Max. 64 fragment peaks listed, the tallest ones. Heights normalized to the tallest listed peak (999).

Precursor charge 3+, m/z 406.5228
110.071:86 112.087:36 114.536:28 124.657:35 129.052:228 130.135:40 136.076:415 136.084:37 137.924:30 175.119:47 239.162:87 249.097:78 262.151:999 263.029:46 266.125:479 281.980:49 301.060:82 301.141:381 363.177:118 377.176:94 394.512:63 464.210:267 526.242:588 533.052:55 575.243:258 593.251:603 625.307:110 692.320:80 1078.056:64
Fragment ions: 175.12: y1; 262.15: y2; 377.18: y3; 464.21: y4; 593.25: y5; 692.32: y6; 266.13: b2; 363.18: b3; 526.24: b4; 625.31: b5; 575.24: y5-H2O; 249.10: b2-NH3; 110.07: imm(H); 112.09: imm(R-NH3); 136.08: imm(Y)
Likeliest peptide: HQPYVESDSR
Confidence: 0.99
Modifications: none
Elemental formula: C51H76N16O19
Mass error: -0.6 ppm
Explained intensity: 78%
Measured neutral mass: 1216.547 Da

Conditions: The analysed material came from Homo sapiens. Spectra were acquired by HCD fragmentation.